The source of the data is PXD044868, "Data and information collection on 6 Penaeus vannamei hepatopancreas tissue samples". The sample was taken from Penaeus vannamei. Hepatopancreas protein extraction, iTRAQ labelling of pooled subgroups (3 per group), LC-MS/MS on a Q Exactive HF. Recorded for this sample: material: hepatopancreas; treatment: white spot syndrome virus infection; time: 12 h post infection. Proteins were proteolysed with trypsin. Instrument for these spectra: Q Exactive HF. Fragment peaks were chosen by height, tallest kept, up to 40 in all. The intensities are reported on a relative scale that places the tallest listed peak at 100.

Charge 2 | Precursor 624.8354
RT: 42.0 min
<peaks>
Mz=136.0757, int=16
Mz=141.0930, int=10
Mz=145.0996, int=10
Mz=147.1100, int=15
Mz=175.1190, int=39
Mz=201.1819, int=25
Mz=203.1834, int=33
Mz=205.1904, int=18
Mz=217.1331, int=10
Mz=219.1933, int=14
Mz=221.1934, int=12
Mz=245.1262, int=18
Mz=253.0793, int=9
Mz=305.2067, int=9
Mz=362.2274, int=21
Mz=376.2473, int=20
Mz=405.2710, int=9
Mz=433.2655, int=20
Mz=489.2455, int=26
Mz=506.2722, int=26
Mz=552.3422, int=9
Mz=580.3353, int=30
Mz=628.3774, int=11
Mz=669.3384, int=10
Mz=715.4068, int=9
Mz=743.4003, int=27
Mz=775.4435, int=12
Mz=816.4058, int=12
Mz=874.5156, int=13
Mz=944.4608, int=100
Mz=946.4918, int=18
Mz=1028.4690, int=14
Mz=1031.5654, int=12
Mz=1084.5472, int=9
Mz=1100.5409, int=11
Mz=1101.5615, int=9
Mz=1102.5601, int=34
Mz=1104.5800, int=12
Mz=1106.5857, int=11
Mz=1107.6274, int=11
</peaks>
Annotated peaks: 136.0757 -> Y immonium, 175.1190 -> y1, 245.1262 -> y2-17, 362.2274 -> b1, 405.2710 -> a2, 433.2655 -> b2, 489.2455 -> y4-17, 506.2722 -> y4, 552.3422 -> a3, 580.3353 -> b3, 669.3384 -> y5, 715.4068 -> a4, 743.4003 -> b4, 816.4058 -> y6
Hits:
1. (itraq8)-GAFYPFSR | 0.98
Molecular formula: C53[13C]7H85N14[15N]O14 | Calculated mass: 1247.6606 Da | Precursor mass error: -3.5 ppm | Matched intensity: 37%